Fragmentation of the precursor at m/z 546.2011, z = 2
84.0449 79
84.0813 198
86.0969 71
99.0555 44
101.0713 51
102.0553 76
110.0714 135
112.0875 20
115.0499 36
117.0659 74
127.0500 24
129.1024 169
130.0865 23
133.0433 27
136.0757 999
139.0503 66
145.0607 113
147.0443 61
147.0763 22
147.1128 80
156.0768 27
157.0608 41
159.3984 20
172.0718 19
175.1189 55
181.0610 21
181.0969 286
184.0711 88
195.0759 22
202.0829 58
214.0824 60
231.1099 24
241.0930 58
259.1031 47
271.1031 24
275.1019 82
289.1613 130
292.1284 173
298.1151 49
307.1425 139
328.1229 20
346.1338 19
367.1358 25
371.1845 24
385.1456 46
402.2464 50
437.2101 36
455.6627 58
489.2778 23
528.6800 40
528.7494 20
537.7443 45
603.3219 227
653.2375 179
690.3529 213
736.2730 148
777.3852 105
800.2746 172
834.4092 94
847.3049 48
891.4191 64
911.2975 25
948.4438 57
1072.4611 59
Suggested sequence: YQM[Oxidation]GC[Carbamidomethyl]EC[Carbamidomethyl]K (prob. 0.99)
Modified residues: oxidation on M3, carbamidomethylation on C5 and carbamidomethylation on C7 | Molecular formula: C42H66N12O16S3 | Error: -0.5 ppm | Explained intensity: 48% | Cleavages seen: 4 of 7 | Source protein: Metalloproteinase inhibitor 2 (TIMP2, P16035) | Position in protein: 148-155 | Organism: Homo sapiens | Measured neutral mass: 1090.388 Da
Peak identities:
84.0449 79 Imm-E-H2O
84.0813 198 Imm-K-NH3
86.0969 71 n/a
99.0555 44 n/a
101.0713 51 Imm-Q
102.0553 76 Imm-E
110.0714 135 n/a
112.0875 20 n/a
115.0499 36 n/a
117.0659 74 n/a
127.0500 24 n/a
129.1024 169 y1-H2O
130.0865 23 y1-NH3
133.0433 27 Imm-C(cam)
136.0757 999 Imm-Y
139.0503 66 n/a
145.0607 113 n/a
147.0443 61 n/a
147.0763 22 n/a
147.1128 80 y1
156.0768 27 n/a
157.0608 41 n/a
159.3984 20 n/a
172.0718 19 n/a
175.1189 55 n/a
181.0610 21 n/a
181.0969 286 n/a
184.0711 88 n/a
195.0759 22 n/a
202.0829 58 n/a
214.0824 60 n/a
231.1099 24 n/a
241.0930 58 n/a
259.1031 47 n/a
271.1031 24 n/a
275.1019 82 b2-NH3
289.1613 130 n/a
292.1284 173 b2
298.1151 49 n/a
307.1425 139 y2
328.1229 20 n/a
346.1338 19 n/a
367.1358 25 n/a
371.1845 24 n/a
385.1456 46 n/a
402.2464 50 n/a
437.2101 36 n/a
455.6627 58 y7-H2O^2
489.2778 23 n/a
528.6800 40 n/a
528.7494 20 n/a
537.7443 45 n/a
603.3219 227 n/a
653.2375 179 y5
690.3529 213 n/a
736.2730 148 y6-CH4SO
777.3852 105 n/a
800.2746 172 y6
834.4092 94 n/a
847.3049 48 n/a
891.4191 64 n/a
911.2975 25 y7-NH3
948.4438 57 n/a
1072.4611 59 n/a

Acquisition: Sample: Homo sapiens. Conditions of this sample: material: cerebrospinal fluid. Proteins were subjected to digestion with trypsin. The mass spectrometer used for acquisition was Q Exactive. Multiply charged fragments may be listed at their singly charged m/z, since the data were charge-deconvoluted.